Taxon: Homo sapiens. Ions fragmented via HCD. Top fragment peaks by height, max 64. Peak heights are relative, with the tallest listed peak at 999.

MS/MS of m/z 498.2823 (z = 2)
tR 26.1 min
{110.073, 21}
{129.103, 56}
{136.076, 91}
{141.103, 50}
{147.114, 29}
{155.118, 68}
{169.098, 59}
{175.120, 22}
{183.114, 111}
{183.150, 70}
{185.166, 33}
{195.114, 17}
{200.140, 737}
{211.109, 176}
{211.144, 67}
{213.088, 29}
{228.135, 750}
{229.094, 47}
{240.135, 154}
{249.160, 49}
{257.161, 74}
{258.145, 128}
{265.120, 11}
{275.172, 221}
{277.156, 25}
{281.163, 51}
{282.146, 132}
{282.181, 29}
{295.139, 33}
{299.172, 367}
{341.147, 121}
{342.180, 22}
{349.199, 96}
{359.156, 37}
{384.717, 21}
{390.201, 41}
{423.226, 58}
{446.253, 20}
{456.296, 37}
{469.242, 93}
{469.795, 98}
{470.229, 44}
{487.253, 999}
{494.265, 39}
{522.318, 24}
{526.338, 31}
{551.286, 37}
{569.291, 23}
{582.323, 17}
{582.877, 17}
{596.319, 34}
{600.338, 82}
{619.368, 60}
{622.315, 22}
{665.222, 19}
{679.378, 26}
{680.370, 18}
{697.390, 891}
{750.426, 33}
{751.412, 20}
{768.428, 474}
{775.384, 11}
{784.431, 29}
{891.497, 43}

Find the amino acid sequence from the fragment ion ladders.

A precursor at m/z 498.2823 with charge 2+ means a neutral mass of 994.550 Da.

y series, C-terminal residue first, counted from water plus a proton (19.018):
y1 147.114: +128.096 = K
y2 275.172: +128.058 = Q
y3 390.201: +115.029 = D
y4 487.253: +97.052 = P
y5 600.338: +113.085 = L/I
y6 697.390: +97.052 = P
y7 768.428: +71.038 = A
What remains between the final y ion and the whole peptide (MH+)? 227.13 = maybe A + R, or L/I + N, or Q + V; order not shown

b series | from N-terminus | start H+ (1.007):
b2 228.135: +227.128 = maybe A + R, or L/I + N, or Q + V; order not shown
b3 299.172: +71.037 = A

Combined: [227.128]APLPDQK. These steps give only the mass of each gap. Leu and Ile weigh the same, so both are written L.

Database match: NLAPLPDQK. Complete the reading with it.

- NL: calculated 227.127, observed 227.128
Its calculated mass is 994.545 Da, and the precursor gives 994.550.

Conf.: 0.99
Annotated peaks: y1 147.114 | y2 275.172 | y3 390.201 | y4 487.253 | y5 600.338 | y6 697.390 | y6++ 349.199 | y7 768.428 | y7++ 384.717 | b2 228.135 | b3 299.172 | y1-H2O 129.103 | y2-H2O 257.161 | y2-NH3 258.145 | y4-H2O 469.242 | y4-NH3 470.229 | y5-H2O 582.323 | y6-H2O 679.378 | y6-NH3 680.370 | b2-NH3 211.109 | b3-H2O 281.163 | b3-NH3 282.146 | a2 200.140 | int. AP-CO 141.103 | int. AP 169.098 | int. PL-CO 183.150 | int. PL 211.144 | int. PD 213.088 | int. LAP 282.181 | int. PDQ 341.147 | int. PLPD 423.226 | int. PLPDQ 551.286